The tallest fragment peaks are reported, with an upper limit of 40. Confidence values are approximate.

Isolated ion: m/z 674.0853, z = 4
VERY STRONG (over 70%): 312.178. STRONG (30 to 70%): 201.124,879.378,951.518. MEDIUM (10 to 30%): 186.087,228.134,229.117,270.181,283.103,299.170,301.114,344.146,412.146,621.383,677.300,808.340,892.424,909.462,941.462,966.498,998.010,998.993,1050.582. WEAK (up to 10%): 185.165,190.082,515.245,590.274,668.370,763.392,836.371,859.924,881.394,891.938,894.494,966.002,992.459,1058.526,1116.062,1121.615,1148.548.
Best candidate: AVVEDGQIVIRPM(+15.99)NYLAMSYDHR, probability 0.90
Molecular formula: C117H185N33O36S2; Theoretical neutral mass: 2692.3101 Da; Cleavages seen: 9 of 22; Source protein: Dihydrolipoyllysine-residue succinyltransferase component of 2-oxoglutarate dehydrogenase complex (sucB, Q1LLP8); Location: 369-391; Species: Cupriavidus metallidurans; Order not shown by the fragments: A1-V3, E4-Q7, V9-Y15, Y20-D21, H22-R23
Ions assigned:
270.181  b3
299.170  internal-GQI
301.114  internal-DGQ
312.178  y2
344.146  internal-VED
590.274  y4
677.300  y5
808.340  y6
879.378  y7
909.462  y15-CH4SO^2
941.462  y15^2
966.002  y16-CH4SO^2
966.498  y16-CH4SO^2 isotope
992.459  y8
998.010  y16^2

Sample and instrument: Source species: Cupriavidus metallidurans CH34. Sample conditions: medium: Tris-buffered mineral salt medium with sodium gluconate. Protease used: trypsin. The instrument in this experiment was Orbitrap Exploris 480; ions were fragmented by HCD.